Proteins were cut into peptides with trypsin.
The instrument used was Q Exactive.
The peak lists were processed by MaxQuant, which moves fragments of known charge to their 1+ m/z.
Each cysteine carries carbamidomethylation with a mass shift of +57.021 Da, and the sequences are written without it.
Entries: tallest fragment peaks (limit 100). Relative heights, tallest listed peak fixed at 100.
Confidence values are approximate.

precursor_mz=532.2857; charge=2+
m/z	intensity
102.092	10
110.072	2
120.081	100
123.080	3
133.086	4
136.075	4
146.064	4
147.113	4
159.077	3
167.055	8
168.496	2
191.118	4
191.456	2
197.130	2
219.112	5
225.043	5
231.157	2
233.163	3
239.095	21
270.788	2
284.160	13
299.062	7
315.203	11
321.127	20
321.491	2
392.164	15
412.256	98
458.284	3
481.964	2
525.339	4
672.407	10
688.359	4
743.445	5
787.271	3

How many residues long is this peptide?
The peptide is 9 residues long.

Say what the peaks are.
147.113 is y1, 315.203 is y3, 412.256 is y4, 525.339 is y5, 672.407 is y6, 743.445 is y7, 321.127 is b2, 392.164 is b3, 146.064 is a1, 191.118 is internal FA-CO, 219.112 is internal FA, 120.081 is immonium F

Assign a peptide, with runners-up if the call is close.
#1 (ac)-MFAFLPPAK - 99%

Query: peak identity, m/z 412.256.
The ion at m/z 412.256 is y4, corresponding to the last 4 residues (PPAK), charge 1+.

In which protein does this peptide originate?
Nucleoporin (Tb07.22O10.260, Q57XP4), residues 1 to 9.

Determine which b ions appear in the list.
b2 and b3.